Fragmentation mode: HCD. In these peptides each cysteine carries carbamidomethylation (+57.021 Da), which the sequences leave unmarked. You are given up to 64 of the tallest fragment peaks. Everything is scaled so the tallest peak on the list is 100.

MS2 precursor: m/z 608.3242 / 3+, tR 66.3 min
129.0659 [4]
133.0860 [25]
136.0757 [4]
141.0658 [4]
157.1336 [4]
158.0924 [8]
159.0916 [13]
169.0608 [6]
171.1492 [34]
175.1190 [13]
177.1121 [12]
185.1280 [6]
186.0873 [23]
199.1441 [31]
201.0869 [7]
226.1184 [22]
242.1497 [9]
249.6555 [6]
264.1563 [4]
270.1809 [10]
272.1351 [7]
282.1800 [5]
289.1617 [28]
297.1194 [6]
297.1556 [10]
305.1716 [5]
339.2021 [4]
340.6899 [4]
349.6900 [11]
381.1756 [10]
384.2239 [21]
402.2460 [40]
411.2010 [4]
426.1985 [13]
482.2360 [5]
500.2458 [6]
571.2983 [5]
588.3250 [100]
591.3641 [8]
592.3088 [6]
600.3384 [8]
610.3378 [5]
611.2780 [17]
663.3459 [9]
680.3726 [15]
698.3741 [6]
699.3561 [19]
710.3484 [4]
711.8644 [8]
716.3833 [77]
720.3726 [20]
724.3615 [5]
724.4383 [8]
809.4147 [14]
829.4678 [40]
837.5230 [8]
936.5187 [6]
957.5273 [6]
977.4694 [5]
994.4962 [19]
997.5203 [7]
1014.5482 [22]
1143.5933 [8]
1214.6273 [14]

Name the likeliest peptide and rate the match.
{"VVANPQAEGQLQWLNR": "99%"}

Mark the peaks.
mz,ion
588.3250,y4
716.3833,y5
829.4678,y6
402.2460,y3
171.1492,a2
199.1441,b2
289.1617,y2
186.0873,internal-AN
1014.5482,y8
226.1184,internal-PQ
384.2239,b4
720.3726,y12++
699.3561,y5-NH3
994.4962,b10
611.2780,internal-PQAEGQ
680.3726,b7
809.4147,b8
1214.6273,y10
159.0916,immonium W
426.1985,internal-PQAE
175.1190,y1
270.1809,b3
297.1556,internal-PQA
242.1497,internal-QL
663.3459,b7-NH3
158.0924,y1-NH3
1143.5933,y9
711.8644,y12-NH3++
997.5203,y8-NH3
272.1351,y2-NH3
201.0869,internal-AE
592.3088,b6-NH3
957.5273,y7
977.4694,b10-NH3
571.2983,y4-NH3
411.2010,internal-ANPQ

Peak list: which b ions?
b2, b3, b4, b7, b8 and b10.

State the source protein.
Tumor necrosis factor (TNF, P01375), residues 92 to 107.